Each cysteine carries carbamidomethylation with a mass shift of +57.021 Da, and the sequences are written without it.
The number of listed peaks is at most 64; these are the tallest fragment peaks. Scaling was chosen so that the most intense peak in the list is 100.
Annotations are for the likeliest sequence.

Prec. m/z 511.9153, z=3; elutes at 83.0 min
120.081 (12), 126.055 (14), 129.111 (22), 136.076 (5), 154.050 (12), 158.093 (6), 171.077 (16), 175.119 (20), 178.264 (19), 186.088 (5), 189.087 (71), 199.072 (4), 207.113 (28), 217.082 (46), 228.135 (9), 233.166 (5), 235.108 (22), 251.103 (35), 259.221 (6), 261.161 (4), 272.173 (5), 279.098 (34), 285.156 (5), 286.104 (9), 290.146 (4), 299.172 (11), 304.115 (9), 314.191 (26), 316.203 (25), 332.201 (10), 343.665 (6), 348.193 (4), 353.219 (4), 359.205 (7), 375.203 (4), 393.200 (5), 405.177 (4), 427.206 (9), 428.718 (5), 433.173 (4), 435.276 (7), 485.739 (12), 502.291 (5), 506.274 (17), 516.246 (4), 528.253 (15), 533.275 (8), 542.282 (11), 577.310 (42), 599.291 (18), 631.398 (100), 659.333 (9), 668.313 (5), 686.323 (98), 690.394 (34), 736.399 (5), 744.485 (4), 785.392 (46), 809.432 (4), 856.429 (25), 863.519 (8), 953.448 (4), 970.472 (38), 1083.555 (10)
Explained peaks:
immonium F	120.08
y1-NH3	158.09
y1	175.12
int. NA	186.09
a2	189.09
b2-H2O	199.07
int. SF-CO	207.11
b2	217.08
int. LN	228.14
int. FL-CO	233.17
int. SF	235.11
int. FL	261.16
int. NAV	285.16
b3-H2O	286.10
y2	290.15
int. LNA	299.17
b3	304.12
y6^2	343.67
int. SFL	348.19
int. FLN	375.20
y7^2	393.20
y3	427.21
y8^2	428.72
b4-H2O	433.17
y9^2	485.74
y4	528.25
y10-H2O^2	533.28
y10^2	542.28
y5	599.29
y12^2	659.33
y6-H2O	668.31
y6	686.32
y7	785.39
y8	856.43
y9-NH3	953.45
y9	970.47
y10	1083.56
Peptide call: SESFLNAVSATHDR [secure, 99%]
Mods: none
Molecular formula: C64H100N20O24
Monoisotopic mass: 1532.7219 Da
Share of listed intensity explained: 56%
Bonds covered: 12 of 13
Source protein: Hypothetical conserved protein (RHE_CH02340, Q2K7R6)
Taxon: Rhizobium etli
Precursor neutral mass: 1532.724 Da
Order not fixed by the main ion series: S1-E2

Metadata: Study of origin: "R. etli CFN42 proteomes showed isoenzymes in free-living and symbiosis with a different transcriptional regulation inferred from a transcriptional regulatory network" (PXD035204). The origin of the sample is Rhizobium etli CFN 42. The sample: strain: CFN42; material: free-living cells; setting: free-living culture; time: 6 h growth; medium: minimal medium with ammonium chloride and succinate. The protease here was trypsin. These are HCD spectra acquired on LTQ.